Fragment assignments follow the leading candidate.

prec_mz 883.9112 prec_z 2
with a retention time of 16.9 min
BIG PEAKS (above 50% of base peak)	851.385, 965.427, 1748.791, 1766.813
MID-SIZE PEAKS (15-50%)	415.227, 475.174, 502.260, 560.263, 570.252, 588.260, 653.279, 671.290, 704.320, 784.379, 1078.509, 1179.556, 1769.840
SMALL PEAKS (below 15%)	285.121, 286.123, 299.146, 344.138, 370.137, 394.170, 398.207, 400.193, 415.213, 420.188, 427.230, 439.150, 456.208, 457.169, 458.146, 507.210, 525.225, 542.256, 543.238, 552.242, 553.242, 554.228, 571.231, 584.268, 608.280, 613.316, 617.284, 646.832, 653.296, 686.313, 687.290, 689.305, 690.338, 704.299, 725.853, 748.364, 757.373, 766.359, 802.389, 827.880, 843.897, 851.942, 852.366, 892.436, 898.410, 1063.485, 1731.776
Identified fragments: 415.23 = y4 | 502.26 = y5 +S | 617.28 = y6 +D | 704.32 = y7 +S | 851.39 = y8 +F | 965.43 = y9 +N | 1078.51 = y10 +L | 1179.56 = y11 +T | 690.34 = y13^2+ +SL | 475.17 = b5 | 588.26 = b6 +L | 689.31 = b7 +T | 802.39 = b8 +L | 686.31 = y7-18 | 687.29 = y7-17 | 370.14 = b4-18 | 457.17 = b5-18 | 458.15 = b5-17 | 570.25 = b6-18 | 571.23 = b6-17 | 671.29 = b7-18 | 784.38 = b8-18 | 560.26 = a6 | 1766.81 = prec
First choice: DGTNSLTLNFSDSPNGK (prob. 99%)
Modifications: none; Calculated mass: 1765.8119 Da; Mass error: -2.3 ppm; Matched intensity: 61%; Taxon: Akkermansia muciniphila

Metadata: The specimen is from Akkermansia muciniphila ATCC BAA-835. Recorded for this sample: strain: ATCC BAA-835; treatment: monoculture; medium: BHI base medium; material: cell pellet; time: 24 h. The peptides come from proteins digested with trypsin. Measurements were performed with timsTOF Pro as the instrument.